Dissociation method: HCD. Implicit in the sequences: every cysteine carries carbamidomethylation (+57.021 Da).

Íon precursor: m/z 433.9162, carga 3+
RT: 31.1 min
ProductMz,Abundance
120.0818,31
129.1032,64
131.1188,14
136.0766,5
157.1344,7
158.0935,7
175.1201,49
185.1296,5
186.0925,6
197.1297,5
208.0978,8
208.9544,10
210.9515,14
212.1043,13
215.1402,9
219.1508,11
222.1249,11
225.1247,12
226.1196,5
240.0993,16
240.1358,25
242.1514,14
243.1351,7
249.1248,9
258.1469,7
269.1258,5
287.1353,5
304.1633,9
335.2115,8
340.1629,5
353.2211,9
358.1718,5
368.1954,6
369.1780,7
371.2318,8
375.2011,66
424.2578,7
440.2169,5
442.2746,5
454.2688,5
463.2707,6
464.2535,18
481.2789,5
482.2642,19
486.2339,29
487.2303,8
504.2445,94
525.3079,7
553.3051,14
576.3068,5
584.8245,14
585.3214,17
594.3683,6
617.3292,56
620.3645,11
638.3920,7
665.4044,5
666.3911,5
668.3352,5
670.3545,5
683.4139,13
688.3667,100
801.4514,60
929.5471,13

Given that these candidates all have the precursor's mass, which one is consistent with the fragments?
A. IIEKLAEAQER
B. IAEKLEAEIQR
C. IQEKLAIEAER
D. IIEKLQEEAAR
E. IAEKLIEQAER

Candidate C, IQEKLAIEAER.

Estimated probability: 99%
Assigned peaks: 157.1344 int. LA-CO, 158.0935 y1-NH3, 175.1201 y1, 185.1296 int. LA, 215.1402 int. IE-CO, 225.1247 b2-NH3, 240.1358 int. EK-H2O, 242.1514 b2, 243.1351 int. IE, 258.1469 int. EK, 287.1353 y2-NH3, 304.1633 y2, 353.2211 int. EKL-H2O, 358.1718 y3-NH3, 371.2318 int. EKL, 375.2011 y3, 454.2688 b8-H2O^2, 463.2707 b8^2, 481.2789 b4-H2O, 482.2642 b4-NH3, 486.2339 y4-H2O, 504.2445 y4, 584.8245 y10-H2O^2, 585.3214 y10-NH3^2, 594.3683 b5-H2O, 617.3292 y5, 665.4044 b6-H2O, 666.3911 b6-NH3, 670.3545 y6-H2O, 683.4139 b6, 688.3667 y6, 801.4514 y7, 929.5471 y8